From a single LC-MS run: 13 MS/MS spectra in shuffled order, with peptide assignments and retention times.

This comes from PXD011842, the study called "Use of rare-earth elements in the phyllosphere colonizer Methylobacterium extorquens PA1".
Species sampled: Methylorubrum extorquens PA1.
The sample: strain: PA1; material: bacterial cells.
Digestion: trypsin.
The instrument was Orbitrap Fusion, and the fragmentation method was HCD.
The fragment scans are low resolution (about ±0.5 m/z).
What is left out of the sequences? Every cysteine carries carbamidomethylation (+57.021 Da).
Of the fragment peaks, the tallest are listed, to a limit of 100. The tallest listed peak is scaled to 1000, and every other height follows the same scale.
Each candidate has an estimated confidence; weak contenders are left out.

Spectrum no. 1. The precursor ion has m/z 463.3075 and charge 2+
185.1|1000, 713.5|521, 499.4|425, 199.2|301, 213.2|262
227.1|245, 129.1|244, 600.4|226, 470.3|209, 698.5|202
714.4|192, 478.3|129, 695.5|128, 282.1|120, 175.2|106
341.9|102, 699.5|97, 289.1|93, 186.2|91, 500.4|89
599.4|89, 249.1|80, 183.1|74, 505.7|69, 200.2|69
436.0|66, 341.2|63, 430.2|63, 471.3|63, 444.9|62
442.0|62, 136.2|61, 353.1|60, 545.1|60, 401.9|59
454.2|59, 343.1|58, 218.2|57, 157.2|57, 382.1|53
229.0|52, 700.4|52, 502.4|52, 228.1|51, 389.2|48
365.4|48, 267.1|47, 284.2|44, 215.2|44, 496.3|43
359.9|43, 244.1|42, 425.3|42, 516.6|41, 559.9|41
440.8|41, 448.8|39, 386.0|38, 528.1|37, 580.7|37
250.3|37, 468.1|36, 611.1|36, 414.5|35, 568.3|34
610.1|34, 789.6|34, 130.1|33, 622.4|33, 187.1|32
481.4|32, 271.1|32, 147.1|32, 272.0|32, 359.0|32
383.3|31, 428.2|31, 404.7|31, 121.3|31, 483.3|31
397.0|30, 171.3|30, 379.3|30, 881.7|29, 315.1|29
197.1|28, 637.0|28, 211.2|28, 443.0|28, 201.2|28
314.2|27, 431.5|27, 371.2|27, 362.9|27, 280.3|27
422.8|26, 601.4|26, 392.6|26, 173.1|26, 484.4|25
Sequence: VILTPLAAK
Match confidence: 99%
Other possibilities: nothing close
Labelled peaks:
- y1-H2O, 129.1
- y1, 147.1
- a2, 185.1
- b2, 213.2
- y2, 218.2
- y5, 499.4
- y5 isotope, 500.4
- y6, 600.4
- y6 isotope, 601.4
- y7-H2O, 695.5
- y7, 713.5
- y7 isotope, 714.4
Eluted at 49.7 min

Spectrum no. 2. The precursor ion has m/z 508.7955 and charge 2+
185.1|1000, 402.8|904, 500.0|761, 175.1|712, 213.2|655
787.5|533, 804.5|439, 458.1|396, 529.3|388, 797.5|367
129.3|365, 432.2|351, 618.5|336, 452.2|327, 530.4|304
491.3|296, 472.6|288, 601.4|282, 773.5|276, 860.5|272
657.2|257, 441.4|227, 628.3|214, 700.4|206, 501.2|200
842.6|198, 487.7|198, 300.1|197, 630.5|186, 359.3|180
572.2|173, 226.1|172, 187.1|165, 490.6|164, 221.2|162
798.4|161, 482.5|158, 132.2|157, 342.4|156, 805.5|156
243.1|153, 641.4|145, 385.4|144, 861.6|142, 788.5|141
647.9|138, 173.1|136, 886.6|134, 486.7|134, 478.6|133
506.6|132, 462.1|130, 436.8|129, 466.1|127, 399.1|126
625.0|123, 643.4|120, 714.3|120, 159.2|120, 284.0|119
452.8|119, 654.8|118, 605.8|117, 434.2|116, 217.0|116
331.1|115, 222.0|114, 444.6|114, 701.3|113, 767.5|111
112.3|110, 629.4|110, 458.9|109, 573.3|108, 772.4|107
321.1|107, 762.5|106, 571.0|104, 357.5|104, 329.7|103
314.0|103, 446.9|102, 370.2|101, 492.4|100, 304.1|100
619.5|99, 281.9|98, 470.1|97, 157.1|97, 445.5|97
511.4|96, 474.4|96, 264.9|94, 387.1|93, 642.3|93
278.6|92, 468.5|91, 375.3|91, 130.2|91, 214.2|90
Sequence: LVSVGETRR
Match confidence: 99%
Other possibilities: nothing close
Labelled peaks:
- y1, 175.1
- a2, 185.1
- b2, 213.2
- b3, 300.1
- y2, 331.1
- b4, 399.1
- y7^2, 402.8
- y3, 432.2
- y8^2, 452.2
- prec-H2O^2, 500.0
- y5, 618.5
- y5 isotope, 619.5
- y7, 804.5
- y7 isotope, 805.5
Eluted at 13.8 min

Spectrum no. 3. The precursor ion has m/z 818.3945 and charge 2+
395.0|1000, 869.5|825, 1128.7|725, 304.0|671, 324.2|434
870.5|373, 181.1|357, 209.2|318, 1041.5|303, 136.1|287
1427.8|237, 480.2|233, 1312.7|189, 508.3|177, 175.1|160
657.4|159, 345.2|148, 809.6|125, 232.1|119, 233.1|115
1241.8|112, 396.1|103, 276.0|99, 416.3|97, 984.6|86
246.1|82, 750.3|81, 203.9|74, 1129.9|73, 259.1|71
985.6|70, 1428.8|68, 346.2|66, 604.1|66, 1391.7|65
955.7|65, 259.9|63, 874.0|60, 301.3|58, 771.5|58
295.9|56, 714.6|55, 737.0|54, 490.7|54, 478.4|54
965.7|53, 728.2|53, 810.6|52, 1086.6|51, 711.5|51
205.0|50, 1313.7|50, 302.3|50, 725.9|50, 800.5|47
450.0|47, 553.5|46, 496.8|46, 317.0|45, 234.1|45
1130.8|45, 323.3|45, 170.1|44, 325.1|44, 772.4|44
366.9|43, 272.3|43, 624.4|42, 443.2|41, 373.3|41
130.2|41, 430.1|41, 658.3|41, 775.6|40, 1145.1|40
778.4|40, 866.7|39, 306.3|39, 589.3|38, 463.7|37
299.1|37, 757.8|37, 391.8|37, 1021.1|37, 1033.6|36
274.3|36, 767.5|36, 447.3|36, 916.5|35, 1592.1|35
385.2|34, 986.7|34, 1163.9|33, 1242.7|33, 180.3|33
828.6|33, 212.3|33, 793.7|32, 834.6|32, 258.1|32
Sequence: YCAISGDPDAAVAAVR
Match confidence: 99%
Other possibilities: nothing close
Labelled peaks:
- y1, 175.1
- y2, 274.3
- b2-H2O, 306.3
- b2, 324.2
- y3, 345.2
- b3, 395.0
- b3 isotope, 396.1
- y4, 416.3
- a4, 480.2
- b4, 508.3
- a6, 624.4
- y7, 657.4
- y7 isotope, 658.3
- y15^2, 737.0
- b7-NH3, 750.3
- b7, 767.5
- prec-H2O^2, 809.6
- y9, 869.5
- y9 isotope, 870.5
- y10, 984.6
- y11, 1041.5
- y12, 1128.7
- y12 isotope, 1129.9
- y13, 1241.8
- y13 isotope, 1242.7
- y14, 1312.7
- y14 isotope, 1313.7
Eluted at 54.6 min

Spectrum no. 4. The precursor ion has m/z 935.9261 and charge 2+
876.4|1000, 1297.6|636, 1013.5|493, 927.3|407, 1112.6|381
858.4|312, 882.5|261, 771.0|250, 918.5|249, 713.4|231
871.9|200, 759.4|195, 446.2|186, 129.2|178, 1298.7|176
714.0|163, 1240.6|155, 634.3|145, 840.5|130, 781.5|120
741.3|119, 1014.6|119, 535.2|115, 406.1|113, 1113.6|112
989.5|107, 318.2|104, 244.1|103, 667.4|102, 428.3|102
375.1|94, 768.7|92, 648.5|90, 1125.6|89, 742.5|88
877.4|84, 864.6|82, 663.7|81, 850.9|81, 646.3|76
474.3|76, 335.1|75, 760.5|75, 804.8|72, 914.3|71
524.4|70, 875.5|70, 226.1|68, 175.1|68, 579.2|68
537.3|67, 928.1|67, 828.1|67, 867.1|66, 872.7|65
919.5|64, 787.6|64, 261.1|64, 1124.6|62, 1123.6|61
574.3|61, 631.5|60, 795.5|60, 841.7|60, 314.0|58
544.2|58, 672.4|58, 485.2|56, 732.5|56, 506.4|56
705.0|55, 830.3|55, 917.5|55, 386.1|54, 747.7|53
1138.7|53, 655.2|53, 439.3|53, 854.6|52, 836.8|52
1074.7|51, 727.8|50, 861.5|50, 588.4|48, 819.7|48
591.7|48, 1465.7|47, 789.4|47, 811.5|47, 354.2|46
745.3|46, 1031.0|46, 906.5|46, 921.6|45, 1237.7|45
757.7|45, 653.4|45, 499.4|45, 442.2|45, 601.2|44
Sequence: GASDDKGQVMTFVEACR
Match confidence: 99%
Other possibilities: nothing close
Labelled peaks:
- b2, 129.2
- y1, 175.1
- y2-NH3, 318.2
- y2, 335.1
- y3, 406.1
- b5-H2O, 428.3
- b5, 446.2
- y4, 535.2
- b6, 574.3
- b7, 631.5
- y5, 634.3
- y12^2, 713.4
- b8-H2O, 741.3
- b8, 759.4
- b8 isotope, 760.5
- y13^2, 771.0
- y6, 781.5
- b9-H2O, 840.5
- b9, 858.4
- y15^2, 871.9
- y7, 882.5
- prec-H2O^2, 927.3
- b10, 989.5
- y8, 1013.5
- y8 isotope, 1014.6
- y9, 1112.6
- y9 isotope, 1113.6
- b12, 1237.7
- y10, 1240.6
- y11, 1297.6
- y11 isotope, 1298.7
- b14, 1465.7
Eluted at 51.3 min

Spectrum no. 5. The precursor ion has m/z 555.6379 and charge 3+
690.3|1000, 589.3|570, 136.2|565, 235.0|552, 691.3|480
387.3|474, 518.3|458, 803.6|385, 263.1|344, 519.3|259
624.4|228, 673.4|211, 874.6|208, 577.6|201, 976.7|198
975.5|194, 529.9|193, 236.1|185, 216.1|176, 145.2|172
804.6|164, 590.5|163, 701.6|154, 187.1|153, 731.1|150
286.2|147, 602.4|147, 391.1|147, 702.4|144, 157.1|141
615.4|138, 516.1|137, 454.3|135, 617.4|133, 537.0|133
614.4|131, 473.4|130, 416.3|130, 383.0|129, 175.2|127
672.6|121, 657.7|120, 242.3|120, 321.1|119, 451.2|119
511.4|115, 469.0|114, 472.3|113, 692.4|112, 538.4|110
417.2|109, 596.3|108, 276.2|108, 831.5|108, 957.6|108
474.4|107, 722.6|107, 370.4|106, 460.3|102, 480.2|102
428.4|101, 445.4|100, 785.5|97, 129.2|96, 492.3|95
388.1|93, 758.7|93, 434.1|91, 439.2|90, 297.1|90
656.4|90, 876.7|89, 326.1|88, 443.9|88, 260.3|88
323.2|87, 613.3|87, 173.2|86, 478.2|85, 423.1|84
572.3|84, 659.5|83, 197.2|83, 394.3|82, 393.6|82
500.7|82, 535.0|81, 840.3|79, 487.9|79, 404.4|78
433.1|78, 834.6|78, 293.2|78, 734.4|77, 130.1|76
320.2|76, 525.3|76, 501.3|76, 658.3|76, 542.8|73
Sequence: VYGASVITALTAQNTR
Match confidence: 99%
Other possibilities: nothing close
Labelled peaks:
- imm Y, 136.2
- y1-H2O, 157.1
- y1, 175.2
- a2, 235.0
- b2, 263.1
- y2, 276.2
- b3, 320.2
- b8-H2O^2, 387.3
- b5, 478.2
- y4-NH3, 501.3
- y4, 518.3
- y5-NH3, 572.3
- y5, 589.3
- y5 isotope, 590.5
- y6 or b7, 690.3
- y7, 803.6
- y7 isotope, 804.6
- b10-H2O or y9-H2O, 957.6
- y9 or b10, 975.5
Eluted at 69.9 min

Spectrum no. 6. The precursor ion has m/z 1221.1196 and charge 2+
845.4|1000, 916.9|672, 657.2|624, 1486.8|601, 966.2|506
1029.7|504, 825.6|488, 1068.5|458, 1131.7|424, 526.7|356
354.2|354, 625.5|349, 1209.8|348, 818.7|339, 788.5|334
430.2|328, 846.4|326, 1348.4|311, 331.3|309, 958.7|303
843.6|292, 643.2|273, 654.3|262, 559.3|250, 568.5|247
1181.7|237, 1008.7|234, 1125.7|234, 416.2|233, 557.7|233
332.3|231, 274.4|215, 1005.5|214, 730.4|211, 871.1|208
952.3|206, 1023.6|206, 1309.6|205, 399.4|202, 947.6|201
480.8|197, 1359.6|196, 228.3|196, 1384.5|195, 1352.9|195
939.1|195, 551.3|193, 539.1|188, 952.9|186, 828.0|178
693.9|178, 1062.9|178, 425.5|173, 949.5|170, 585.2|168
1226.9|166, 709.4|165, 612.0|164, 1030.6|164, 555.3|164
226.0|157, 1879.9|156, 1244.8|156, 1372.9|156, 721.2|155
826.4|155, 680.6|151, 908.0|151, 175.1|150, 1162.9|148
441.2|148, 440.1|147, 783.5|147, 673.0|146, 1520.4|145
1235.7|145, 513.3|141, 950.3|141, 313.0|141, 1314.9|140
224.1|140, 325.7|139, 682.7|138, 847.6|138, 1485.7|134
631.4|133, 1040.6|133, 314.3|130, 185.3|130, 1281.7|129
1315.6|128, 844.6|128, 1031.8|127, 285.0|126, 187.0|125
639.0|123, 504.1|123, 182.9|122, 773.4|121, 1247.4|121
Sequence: GDVQGSVEAINGALTALGNDEVGVR
Match confidence: 99%
Other possibilities: nothing close
Labelled peaks:
- y1, 175.1
- y2, 274.4
- y3-NH3, 314.3
- y3, 331.3
- y4, 430.2
- b5-NH3, 440.1
- y5, 559.3
- b7-H2O, 625.5
- b7, 643.2
- y7, 788.5
- b9-H2O, 825.6
- b9, 843.6
- b9 isotope, 844.6
- y8, 845.4
- y8 isotope, 846.4
- y9, 958.7
- y10, 1029.7
- y10 isotope, 1030.6
- y13, 1314.9
- y15, 1485.7
Eluted at 91.7 min

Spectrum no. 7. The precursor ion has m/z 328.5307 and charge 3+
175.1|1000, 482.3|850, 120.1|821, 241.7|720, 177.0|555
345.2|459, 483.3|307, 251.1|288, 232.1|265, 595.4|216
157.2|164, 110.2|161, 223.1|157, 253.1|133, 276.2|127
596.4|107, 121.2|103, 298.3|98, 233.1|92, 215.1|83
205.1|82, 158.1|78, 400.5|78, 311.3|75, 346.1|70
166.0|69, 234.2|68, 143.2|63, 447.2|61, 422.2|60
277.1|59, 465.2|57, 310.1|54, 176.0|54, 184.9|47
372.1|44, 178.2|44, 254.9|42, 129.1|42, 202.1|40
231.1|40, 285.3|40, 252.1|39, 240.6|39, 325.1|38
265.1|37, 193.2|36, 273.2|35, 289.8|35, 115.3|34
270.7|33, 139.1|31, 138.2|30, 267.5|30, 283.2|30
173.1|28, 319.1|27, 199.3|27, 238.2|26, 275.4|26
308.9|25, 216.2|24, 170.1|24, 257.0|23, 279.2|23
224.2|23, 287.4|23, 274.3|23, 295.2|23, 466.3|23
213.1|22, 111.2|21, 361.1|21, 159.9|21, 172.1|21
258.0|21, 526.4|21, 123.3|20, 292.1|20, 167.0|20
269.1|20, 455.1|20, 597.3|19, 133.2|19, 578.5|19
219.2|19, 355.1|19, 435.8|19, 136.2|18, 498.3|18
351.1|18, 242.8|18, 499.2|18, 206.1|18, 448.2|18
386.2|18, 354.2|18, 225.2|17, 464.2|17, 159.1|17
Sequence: IAGFIHIGR
Match confidence: 99%
Other possibilities: nothing close
Labelled peaks:
- imm F, 120.1
- y1, 175.1
- y2-NH3, 215.1
- y2, 232.1
- y4^2, 241.7
- y5^2, 298.3
- y3, 345.2
- y4, 482.3
- y4 isotope, 483.3
- y5, 595.4
- y5 isotope, 596.4
Eluted at 45.6 min

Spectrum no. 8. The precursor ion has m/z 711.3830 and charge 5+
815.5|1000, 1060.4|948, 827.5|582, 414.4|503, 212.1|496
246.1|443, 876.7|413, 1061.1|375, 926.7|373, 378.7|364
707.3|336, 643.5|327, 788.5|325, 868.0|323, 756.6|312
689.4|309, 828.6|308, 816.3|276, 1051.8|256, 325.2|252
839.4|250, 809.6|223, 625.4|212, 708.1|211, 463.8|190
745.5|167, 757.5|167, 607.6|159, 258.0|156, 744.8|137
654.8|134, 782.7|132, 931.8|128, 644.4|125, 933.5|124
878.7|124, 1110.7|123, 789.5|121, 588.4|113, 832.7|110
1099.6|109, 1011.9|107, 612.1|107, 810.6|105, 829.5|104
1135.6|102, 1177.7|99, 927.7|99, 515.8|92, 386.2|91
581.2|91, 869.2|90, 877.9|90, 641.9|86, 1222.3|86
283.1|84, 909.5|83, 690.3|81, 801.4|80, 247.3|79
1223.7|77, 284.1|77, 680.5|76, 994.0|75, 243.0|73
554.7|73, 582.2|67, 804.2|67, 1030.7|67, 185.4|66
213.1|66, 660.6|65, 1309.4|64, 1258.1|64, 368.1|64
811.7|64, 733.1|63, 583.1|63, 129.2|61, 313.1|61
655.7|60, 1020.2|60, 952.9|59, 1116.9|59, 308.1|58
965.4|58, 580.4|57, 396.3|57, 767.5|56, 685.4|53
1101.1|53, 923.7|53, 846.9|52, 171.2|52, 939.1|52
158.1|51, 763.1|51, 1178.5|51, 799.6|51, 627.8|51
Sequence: HGFTSLLAVIAPNLPCKPNTLMFNKVTINDAR
Match confidence: 99%
Other possibilities: nothing close
Labelled peaks:
- y1-NH3, 158.1
- y2, 246.1
- b7^2, 378.7
- b8^2, 414.4
- b9^2, 463.8
- y9^2, 515.8
- y5, 588.4
- b17^3, 607.6
- b6-H2O, 625.4
- b6, 643.5
- b6 isotope, 644.4
- y6, 689.4
- y6 isotope, 690.3
- y18^3, 707.3
- b7, 756.6
- b7 isotope, 757.5
- y7, 788.5
- y7 isotope, 789.5
- a8, 799.6
- y21^3, 815.5
- b8, 827.5
- b8 isotope, 828.6
- y23^3, 876.7
- b9, 926.7
- b9 isotope, 927.7
- y16^2, 931.8
- y25^3, 933.5
- y17^2, 1011.9
- y9, 1030.7
- y18^2, 1060.4
- b11, 1110.7
- y19^2, 1116.9
- y10, 1177.7
- y10 isotope, 1178.5
- y21^2, 1222.3
- y22^2, 1258.1
Eluted at 87.6 min

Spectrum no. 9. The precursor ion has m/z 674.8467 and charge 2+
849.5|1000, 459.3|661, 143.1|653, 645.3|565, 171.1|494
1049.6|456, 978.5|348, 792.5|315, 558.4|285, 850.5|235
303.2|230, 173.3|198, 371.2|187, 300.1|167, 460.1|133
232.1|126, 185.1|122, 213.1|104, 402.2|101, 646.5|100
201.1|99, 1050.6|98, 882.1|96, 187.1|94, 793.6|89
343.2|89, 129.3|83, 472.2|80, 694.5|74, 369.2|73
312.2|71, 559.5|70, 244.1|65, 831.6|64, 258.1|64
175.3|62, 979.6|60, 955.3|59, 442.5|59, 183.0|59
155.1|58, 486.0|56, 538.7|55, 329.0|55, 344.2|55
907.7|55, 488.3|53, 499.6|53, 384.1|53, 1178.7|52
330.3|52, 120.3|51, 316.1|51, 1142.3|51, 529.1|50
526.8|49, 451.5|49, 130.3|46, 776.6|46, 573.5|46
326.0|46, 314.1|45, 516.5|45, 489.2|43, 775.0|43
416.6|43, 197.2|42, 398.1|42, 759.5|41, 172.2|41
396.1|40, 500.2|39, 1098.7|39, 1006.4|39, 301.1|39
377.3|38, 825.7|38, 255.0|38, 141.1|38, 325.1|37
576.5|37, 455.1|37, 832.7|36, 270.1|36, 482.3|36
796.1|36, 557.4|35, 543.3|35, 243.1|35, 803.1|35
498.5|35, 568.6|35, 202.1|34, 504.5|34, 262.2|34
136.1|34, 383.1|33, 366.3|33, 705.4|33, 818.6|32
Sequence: GLEAEGFSVGVAGR
Match confidence: 99%
Other possibilities: nothing close
Labelled peaks:
- a2, 143.1
- b2, 171.1
- y1, 175.3
- y2, 232.1
- b3, 300.1
- y3, 303.2
- a4, 343.2
- b4, 371.2
- y4, 402.2
- y5, 459.3
- y5 isotope, 460.1
- a5, 472.2
- b5, 500.2
- b6, 557.4
- y6, 558.4
- y6 isotope, 559.5
- y7, 645.3
- y8, 792.5
- y8 isotope, 793.6
- y9, 849.5
- y9 isotope, 850.5
- y10, 978.5
- y10 isotope, 979.6
- y11, 1049.6
- y11 isotope, 1050.6
Eluted at 58.9 min

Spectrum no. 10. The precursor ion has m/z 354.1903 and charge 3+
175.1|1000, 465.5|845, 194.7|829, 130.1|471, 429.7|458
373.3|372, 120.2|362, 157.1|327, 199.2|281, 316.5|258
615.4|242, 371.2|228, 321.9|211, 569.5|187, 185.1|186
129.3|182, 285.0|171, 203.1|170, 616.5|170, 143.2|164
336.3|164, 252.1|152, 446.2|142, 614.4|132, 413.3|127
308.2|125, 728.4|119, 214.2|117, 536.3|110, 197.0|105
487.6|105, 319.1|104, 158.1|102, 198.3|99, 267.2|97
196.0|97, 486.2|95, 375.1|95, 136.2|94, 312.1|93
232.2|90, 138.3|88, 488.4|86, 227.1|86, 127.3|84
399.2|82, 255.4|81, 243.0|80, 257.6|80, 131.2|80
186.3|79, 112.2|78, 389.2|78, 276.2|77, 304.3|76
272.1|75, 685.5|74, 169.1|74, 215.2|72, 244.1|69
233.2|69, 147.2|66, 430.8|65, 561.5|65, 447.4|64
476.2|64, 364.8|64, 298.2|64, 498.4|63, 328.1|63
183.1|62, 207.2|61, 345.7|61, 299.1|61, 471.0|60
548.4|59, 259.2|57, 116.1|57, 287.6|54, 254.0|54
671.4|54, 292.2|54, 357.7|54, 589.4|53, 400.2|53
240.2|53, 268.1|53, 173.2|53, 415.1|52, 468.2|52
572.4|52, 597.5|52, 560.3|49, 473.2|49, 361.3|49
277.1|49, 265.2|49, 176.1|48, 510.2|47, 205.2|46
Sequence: MALIEDGRR
Match confidence: 99%
Other possibilities: nothing close
Labelled peaks:
- y1-H2O, 157.1
- y1, 175.1
- b2-H2O, 185.1
- y3^2, 194.7
- b2, 203.1
- y6^2, 373.3
- y7^2, 429.7
- y8^2, 465.5
Eluted at 25.6 min

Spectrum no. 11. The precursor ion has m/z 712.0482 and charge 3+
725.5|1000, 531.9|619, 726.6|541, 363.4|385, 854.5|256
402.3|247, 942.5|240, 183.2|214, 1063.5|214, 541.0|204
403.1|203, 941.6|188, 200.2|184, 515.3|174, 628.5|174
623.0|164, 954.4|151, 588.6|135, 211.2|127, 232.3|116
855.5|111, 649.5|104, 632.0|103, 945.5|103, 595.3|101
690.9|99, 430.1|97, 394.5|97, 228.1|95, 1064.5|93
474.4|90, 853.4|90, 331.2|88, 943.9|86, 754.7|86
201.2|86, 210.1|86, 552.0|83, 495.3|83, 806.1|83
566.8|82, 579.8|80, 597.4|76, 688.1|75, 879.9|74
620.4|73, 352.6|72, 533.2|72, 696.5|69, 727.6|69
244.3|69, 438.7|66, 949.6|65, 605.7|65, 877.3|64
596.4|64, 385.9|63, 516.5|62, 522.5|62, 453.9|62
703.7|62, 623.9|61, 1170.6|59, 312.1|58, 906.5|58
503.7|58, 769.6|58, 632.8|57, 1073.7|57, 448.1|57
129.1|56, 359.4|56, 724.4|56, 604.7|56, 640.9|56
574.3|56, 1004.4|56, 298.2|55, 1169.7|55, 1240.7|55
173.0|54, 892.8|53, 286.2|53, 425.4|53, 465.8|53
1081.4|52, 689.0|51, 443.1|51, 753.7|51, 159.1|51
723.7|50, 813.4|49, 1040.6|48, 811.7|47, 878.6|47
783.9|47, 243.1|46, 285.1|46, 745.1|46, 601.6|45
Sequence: QVGSGGHVTAADLSEPLLAVGR
Match confidence: 99%
Other possibilities: nothing close
Labelled peaks:
- a2, 200.2
- b2-H2O, 210.1
- b2-NH3, 211.2
- b2, 228.1
- y2, 232.3
- b3, 285.1
- y3, 331.2
- y7^2, 363.4
- y4, 402.3
- b11-H2O^2, 474.4
- y5, 515.3
- b12-H2O^2, 531.9
- b12^2, 541.0
- a7, 595.3
- b13^2, 597.4
- y6, 628.5
- b14-H2O^2, 632.0
- b14^2, 640.9
- y7, 725.5
- y7 isotope, 726.6
- y17^2, 853.4
- y8, 854.5
- y8 isotope, 855.5
- y9, 941.6
- y20^2, 954.4
- b12-NH3, 1063.5
- b12-NH3 isotope, 1064.5
- y11, 1169.7
- y12, 1240.7
Eluted at 64.3 min

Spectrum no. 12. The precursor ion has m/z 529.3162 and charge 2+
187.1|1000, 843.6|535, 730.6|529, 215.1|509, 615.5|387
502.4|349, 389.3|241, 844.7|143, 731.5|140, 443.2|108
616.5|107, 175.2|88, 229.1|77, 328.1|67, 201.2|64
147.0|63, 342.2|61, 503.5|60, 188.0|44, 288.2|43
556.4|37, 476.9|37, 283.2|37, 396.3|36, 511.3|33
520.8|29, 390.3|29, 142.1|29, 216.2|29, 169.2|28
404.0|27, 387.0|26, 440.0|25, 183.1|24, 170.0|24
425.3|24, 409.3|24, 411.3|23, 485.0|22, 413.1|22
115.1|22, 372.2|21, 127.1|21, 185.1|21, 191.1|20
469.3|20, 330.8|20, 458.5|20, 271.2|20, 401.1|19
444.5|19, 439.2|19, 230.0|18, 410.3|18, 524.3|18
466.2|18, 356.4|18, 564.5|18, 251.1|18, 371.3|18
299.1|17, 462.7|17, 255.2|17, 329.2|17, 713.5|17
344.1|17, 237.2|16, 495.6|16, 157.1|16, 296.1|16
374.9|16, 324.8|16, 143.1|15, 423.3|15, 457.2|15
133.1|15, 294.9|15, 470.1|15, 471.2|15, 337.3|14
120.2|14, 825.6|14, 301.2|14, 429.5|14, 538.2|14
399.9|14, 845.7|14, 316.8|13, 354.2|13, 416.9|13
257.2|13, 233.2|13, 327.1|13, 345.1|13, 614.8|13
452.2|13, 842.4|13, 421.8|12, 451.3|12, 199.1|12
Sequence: DVLDLITLR
Match confidence: 99%
Other possibilities: nothing close
Labelled peaks:
- y1, 175.2
- a2, 187.1
- b2, 215.1
- y2, 288.2
- b3, 328.1
- y3-NH3, 372.2
- y3, 389.3
- y3 isotope, 390.3
- b4-H2O, 425.3
- b4, 443.2
- y4, 502.4
- y4 isotope, 503.5
- b5, 556.4
- y5, 615.5
- y5 isotope, 616.5
- y6, 730.6
- y6 isotope, 731.5
- y7, 843.6
- y7 isotope, 844.7
Eluted at 95.3 min

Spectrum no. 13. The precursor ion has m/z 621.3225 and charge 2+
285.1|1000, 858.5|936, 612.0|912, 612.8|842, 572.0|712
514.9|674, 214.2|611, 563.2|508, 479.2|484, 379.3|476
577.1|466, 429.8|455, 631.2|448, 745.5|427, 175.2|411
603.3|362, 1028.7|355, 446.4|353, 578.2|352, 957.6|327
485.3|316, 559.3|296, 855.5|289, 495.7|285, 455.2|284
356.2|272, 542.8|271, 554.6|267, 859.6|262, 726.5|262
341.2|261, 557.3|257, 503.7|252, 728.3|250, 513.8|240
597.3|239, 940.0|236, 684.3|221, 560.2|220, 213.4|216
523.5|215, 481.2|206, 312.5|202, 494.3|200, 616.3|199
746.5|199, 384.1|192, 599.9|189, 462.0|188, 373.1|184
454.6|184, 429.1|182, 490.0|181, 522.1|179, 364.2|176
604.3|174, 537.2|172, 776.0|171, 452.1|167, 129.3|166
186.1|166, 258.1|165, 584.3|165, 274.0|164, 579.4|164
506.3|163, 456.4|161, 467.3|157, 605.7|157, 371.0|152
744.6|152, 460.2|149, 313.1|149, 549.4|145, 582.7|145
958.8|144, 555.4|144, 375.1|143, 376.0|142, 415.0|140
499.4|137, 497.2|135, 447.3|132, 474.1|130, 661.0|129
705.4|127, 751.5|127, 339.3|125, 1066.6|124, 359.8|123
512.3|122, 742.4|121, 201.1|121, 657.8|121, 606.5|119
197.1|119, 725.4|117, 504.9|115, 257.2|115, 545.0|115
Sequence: VNAVINHDGFR
Match confidence: 99%
Other possibilities: nothing close
Labelled peaks:
- y1, 175.2
- b2-NH3, 197.1
- b2, 214.2
- a3, 257.2
- b3, 285.1
- y3, 379.3
- y7^2, 429.8
- y4, 494.3
- y9^2, 514.9
- y10^2, 572.0
- y5, 631.2
- y6-NH3, 728.3
- y6, 745.5
- y6 isotope, 746.5
- y7, 858.5
- y7 isotope, 859.6
- y8, 957.6
- y9, 1028.7
Eluted at 28.6 min